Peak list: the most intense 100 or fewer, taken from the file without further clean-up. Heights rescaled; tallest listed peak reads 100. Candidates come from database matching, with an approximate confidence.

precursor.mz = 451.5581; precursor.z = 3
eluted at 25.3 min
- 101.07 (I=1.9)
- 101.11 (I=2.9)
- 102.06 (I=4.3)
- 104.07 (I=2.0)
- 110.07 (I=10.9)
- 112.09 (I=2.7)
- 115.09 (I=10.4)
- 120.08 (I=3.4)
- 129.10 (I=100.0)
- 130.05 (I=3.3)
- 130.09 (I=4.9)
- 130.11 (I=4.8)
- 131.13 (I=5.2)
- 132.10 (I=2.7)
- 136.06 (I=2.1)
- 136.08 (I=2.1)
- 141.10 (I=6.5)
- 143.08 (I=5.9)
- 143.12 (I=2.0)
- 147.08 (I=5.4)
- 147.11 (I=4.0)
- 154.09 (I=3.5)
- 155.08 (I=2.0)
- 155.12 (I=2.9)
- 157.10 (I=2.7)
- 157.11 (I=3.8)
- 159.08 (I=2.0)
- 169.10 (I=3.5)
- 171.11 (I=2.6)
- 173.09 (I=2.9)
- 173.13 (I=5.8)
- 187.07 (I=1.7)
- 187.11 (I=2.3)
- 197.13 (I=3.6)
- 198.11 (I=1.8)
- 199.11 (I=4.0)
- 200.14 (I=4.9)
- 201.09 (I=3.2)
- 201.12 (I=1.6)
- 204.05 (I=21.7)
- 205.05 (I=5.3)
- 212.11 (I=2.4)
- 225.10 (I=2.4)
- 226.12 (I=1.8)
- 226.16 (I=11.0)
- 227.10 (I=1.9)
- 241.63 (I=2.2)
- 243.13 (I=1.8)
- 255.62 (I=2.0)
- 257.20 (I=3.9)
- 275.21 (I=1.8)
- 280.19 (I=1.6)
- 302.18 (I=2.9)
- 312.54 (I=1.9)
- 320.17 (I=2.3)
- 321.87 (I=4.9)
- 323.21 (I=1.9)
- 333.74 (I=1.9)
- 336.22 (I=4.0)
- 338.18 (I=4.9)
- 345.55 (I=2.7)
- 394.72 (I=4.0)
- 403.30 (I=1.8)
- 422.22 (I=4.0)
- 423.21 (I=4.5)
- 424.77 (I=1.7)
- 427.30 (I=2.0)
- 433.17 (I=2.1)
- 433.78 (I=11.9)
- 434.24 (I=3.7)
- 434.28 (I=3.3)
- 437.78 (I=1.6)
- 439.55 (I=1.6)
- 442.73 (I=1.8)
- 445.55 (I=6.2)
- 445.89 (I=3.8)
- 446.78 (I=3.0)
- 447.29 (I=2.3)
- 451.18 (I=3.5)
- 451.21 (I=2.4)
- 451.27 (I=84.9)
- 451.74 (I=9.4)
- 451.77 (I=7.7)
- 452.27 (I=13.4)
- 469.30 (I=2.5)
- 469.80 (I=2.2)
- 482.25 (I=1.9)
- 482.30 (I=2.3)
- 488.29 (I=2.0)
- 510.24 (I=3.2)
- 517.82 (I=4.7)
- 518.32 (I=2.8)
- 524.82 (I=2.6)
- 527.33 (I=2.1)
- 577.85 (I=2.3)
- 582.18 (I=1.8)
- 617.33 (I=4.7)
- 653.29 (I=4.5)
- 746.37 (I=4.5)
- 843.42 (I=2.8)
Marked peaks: 132.10 is y(1), 488.29 is y(4), 617.33 is y(5), 746.37 is y(6), 843.42 is y(7), 422.22 is y(7)^2+, 423.21 is b(3), 212.11 is b(3)^2+, 510.24 is b(4), 255.62 is b(4)^2+, 243.13 is y(2)-18, 482.25 is a(4), 445.55 is p-18^3+, 102.06 is Imm-E, 110.07 is Imm-H, 112.09 is Imm-R-17, 445.89 is p-18^3+ iso1
Putative peptide: REHSPEEAREL
Certainty: 0.90
Formula: C55H89N19O21
Monoisotopic mass: 1351.6480 Da
Precursor mass error: +3.3 ppm
Matched intensity: 12%
Backbone bonds with an ion: 6 of 10
Taxon: Homo sapiens
Residues the ladder does not order: R1-H3, A8-E10

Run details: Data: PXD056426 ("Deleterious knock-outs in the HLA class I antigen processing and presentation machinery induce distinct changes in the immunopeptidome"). The sample was obtained from Homo sapiens. Sample details: strain: HAP1; material: cultured cells; extract: HLA class I immunopeptides (W6/32 immunoprecipitation). These are peptides measured without any protease digest. Acquisition: HCD on Q Exactive HF.